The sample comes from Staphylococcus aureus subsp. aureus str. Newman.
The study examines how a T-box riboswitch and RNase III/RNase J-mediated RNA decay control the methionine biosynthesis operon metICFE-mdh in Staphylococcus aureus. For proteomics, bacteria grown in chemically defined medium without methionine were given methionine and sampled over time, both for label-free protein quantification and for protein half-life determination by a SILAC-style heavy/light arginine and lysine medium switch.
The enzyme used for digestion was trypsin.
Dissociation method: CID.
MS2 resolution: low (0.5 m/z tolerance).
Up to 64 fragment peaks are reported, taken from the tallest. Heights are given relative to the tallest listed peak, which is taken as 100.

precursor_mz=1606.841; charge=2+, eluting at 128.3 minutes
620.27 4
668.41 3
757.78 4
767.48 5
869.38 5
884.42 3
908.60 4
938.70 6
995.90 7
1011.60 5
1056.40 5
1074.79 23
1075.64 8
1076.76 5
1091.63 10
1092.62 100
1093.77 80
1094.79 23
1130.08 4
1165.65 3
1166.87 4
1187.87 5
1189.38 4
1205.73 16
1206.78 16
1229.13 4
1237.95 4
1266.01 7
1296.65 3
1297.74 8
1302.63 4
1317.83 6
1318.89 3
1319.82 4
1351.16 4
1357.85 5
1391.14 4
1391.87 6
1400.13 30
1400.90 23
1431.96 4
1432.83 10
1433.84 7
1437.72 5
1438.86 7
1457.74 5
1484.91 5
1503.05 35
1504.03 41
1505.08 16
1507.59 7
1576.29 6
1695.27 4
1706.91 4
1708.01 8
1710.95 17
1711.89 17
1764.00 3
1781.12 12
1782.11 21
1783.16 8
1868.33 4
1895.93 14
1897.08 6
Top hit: VTVDVGIAEAK[Label:13C(6)15N(2)]PEDYDALLIPGGFSPDHLR[Label:13C(6)15N(4)] - very strong
Molecular formula: C132[13C]12H224N30[15N]6O46
Theoretical neutral mass: 3211.6520 Da
Share of listed intensity explained: 59%
Bonds covered: 10 of 29
Protein: Uncharacterized protein SAV1875 (SAV1875, P0A0K0)
Assignments: 938.70 [y8] | 1092.62 [y10] | 1205.73 [y11] | 1431.96 [y13] | 1503.05 [y14] | 1781.12 [y16] | 1895.93 [y17] | 1400.13 [y26^2] | 884.42 [b9] | 1091.63 [b11] | 1317.83 [b13] | 1432.83 [b14] | 1710.95 [b16] | 1782.11 [b17] | 1187.87 [y11-H2O] | 1484.91 [y14-H2O] | 1074.79 [b11-NH3] | 1093.77 [y10 13C] | 1433.84 [b14 13C] | 1711.89 [b16 13C] | 1783.16 [b17 13C] | 1897.08 [y17 13C]